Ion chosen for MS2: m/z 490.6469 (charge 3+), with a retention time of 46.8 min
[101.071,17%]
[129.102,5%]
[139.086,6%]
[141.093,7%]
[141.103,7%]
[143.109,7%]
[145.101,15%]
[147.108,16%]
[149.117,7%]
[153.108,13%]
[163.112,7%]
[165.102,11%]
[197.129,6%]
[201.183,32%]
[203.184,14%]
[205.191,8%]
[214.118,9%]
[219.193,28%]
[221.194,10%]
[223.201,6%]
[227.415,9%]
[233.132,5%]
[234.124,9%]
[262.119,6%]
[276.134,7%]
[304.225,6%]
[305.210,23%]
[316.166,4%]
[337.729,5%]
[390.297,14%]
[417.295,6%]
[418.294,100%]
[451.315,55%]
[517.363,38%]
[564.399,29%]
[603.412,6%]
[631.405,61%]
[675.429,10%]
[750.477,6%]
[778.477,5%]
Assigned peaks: 451.315 [y1 +K(+304.21)]; 564.399 [y2 +L]; 418.294 [b1 +(+304.21)-L]; 517.363 [b2 +V]; 631.405 [b3 +N]; 778.477 [b4 +F]; 675.429 [y3-NH3]; 390.297 [a1]; 603.412 [a3]; 750.477 [a4]; 214.118 [internal-VN]; 234.124 [internal-NF-CO]; 262.119 [internal-NF]; 276.134 [internal-FQ]; 101.071 [immonium Q]; 305.210 [tag ion]
Likeliest peptide: (+304.21)-LVNFQLK(+304.21) - 99%
Formula: C55[13C]14H116N16[15N]2O16; Monoisotopic mass: 1468.9227 Da; Precursor mass error: -2.6 ppm; Cleavages seen: 6 of 6; Protein match: Carboxypeptidase N catalytic chain (CPN1, A0A452DSP2); Location: 410-416

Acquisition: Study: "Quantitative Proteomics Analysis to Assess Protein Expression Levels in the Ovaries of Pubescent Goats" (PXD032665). Derived from Capra hircus. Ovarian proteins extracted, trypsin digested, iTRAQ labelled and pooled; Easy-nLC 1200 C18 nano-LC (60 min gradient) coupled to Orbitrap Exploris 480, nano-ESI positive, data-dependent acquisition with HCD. The sample: strain: Anhui white goat; material: ovary; itraq mix: prepubertal and pubertal ovaries. The peptides result from digestion with trypsin.